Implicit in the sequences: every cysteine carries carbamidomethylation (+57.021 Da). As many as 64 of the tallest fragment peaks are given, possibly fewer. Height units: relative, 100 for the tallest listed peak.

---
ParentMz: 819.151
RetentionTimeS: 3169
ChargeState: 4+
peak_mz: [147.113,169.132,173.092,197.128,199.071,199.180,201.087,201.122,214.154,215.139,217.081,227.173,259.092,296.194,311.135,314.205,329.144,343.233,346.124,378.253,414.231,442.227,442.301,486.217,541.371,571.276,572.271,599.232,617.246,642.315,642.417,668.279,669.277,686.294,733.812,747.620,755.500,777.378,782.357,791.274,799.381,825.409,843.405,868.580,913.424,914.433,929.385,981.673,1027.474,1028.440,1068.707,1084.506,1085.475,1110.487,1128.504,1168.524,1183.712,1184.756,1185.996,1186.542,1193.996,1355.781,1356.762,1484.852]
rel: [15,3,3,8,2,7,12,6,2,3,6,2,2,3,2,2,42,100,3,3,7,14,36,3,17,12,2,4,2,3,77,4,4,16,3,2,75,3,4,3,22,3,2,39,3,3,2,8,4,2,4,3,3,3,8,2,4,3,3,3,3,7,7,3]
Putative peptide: AEQIEDINNTGTESASEEGDDSLLITVVPVK
Assignment confidence: 0.99
Modified residues: none
Explained intensity: 90%
Bonds covered: 20 of 30
Protein: Nexilin (NEXN, Q0ZGT2)
Location: 147-177
Taxon: Homo sapiens
Precursor neutral mass: 3272.575 Da
Marked peaks: y1 = 147.113 | int. VP-CO = 169.132 | a2 = 173.092 | int. VP = 197.128 | int. ES-H2O = 199.071 | int. LL-CO = 199.180 | b2 = 201.087 | int. SL = 201.122 | int. IT = 215.139 | int. ES = 217.081 | int. LL = 227.173 | int. EE = 259.092 | int. VVP = 296.194 | b3-H2O = 311.135 | int. SLL = 314.205 | b3 = 329.144 | y3 = 343.233 | int. SEE = 346.124 | y7++ = 378.253 | a4 = 414.231 | b4 = 442.227 | y4 = 442.301 | int. QIED = 486.217 | y5 = 541.371 | b5 = 571.276 | y6 = 642.417 | b6-H2O = 668.279 | b6-NH3 = 669.277 | b6 = 686.294 | y7 = 755.500 | b7-NH3 = 782.357 | b7 = 799.381 | y8 = 868.580 | b8 = 913.424 | y9 = 981.673 | b9 = 1027.474 | y10 = 1068.707 | b10-H2O = 1110.487 | b10 = 1128.504 | b11-NH3 = 1168.524 | y11 = 1183.712 | y13 = 1355.781

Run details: organism=Homo sapiens. Enzyme used for proteolysis: trypsin. Fragmentation used: HCD.